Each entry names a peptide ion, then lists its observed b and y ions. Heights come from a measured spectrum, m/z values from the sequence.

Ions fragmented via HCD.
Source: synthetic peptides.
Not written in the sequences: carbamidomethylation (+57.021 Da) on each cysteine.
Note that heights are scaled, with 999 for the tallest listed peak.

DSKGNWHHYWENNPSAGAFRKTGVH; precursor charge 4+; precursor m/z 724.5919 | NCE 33
156.077:999 y1
203.066:30 b2
255.145:40 y2
312.167:40 y3
331.161:10 b3
388.183:20 b4
409.891:20 y12+++
413.214:30 y4
481.715:90 b8++
486.772:30 y9++
502.226:20 b5
522.291:30 y10++
563.247:50 b9++
565.807:40 y11++
614.333:220 y12++
656.286:20 b10++
671.355:30 y13++
688.305:10 b6
691.001:50 y18+++
728.376:50 y14++
736.688:20 y19+++
777.829:40 b12++
792.898:50 y15++
825.364:70 b7
834.851:40 b13++
855.735:60 y22+++
885.937:60 y16++
962.423:20 b8
967.469:50 y17++
972.537:40 y9
1035.998:20 y18++
1043.574:30 y10
1130.607:10 y11

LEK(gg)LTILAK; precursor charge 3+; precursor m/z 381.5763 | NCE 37
147.113:779 y1
166.121:20 y3++
218.150:999 y2
243.134:190 b2
331.234:689 y3
444.318:230 y4
485.272:260 b3
545.366:220 y5
598.356:30 b4
658.450:110 y6
699.404:20 b5

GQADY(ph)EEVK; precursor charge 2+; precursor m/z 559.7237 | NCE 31
147.113:110 y1
186.087:490 b2
246.181:100 y2
257.124:60 b3
375.224:50 y3
431.665:60 y6++
467.184:60 y7++
504.266:70 y4
747.296:180 y5
862.323:360 y6
933.360:999 y7

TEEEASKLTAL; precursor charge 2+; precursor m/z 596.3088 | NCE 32
132.102:260 y1
203.139:250 y2
231.098:999 b2
304.187:30 y3
360.140:180 b3
417.271:20 y4
489.183:80 b4
530.761:20 b10++
545.366:100 y5
560.220:30 b5
632.398:250 y6
647.252:30 b6
703.435:230 y7
775.347:40 b7
832.477:220 y8
888.431:80 b8
961.520:360 y9
989.479:70 b9
1060.516:50 b10

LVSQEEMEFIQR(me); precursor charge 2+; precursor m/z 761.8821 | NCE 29
189.135:150 y1
213.160:330 b2
317.193:80 y2
430.277:150 y3
557.293:50 b5
577.346:330 y4
655.806:120 y10++
706.388:350 y5
837.429:490 y6
966.471:729 y7
1095.514:999 y8
1223.573:180 y9
1310.604:949 y10

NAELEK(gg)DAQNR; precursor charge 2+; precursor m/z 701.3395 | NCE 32
175.119:90 y1
186.087:539 b2
289.162:180 y2
315.130:829 b3
417.220:170 y3
423.215:40 y6++
428.214:160 b4
487.736:60 y7++
488.258:430 y4
544.278:160 y8++
557.257:60 b5
603.284:659 y5
608.799:90 y9++
644.318:320 y10++
799.394:50 b6
845.422:679 y6
914.421:30 b7
974.465:999 y7
985.458:40 b8
1087.549:799 y8
1113.517:30 b9
1216.592:270 y9
1287.629:10 y10

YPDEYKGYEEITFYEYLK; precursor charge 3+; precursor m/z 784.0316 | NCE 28
147.113:200 y1
260.197:130 y2
261.123:160 b2
376.150:70 b3
423.260:110 y3
431.721:30 y6++
482.245:40 y7++
505.193:120 b4
508.722:30 b8++
552.303:130 y4
573.243:100 b9++
637.764:320 b10++
668.256:70 b5
694.306:170 b11++
715.366:490 y5
744.830:120 b12++
796.351:40 b6
818.364:30 b13++
853.373:40 b7
862.435:549 y6
923.451:90 y14++
963.482:999 y7
987.972:40 y15++
1045.486:450 y16++
1076.566:250 y8
1094.012:420 y17++
1205.609:110 y9
1274.521:200 b10
1334.651:40 y10
1387.605:30 b11
1554.736:60 y12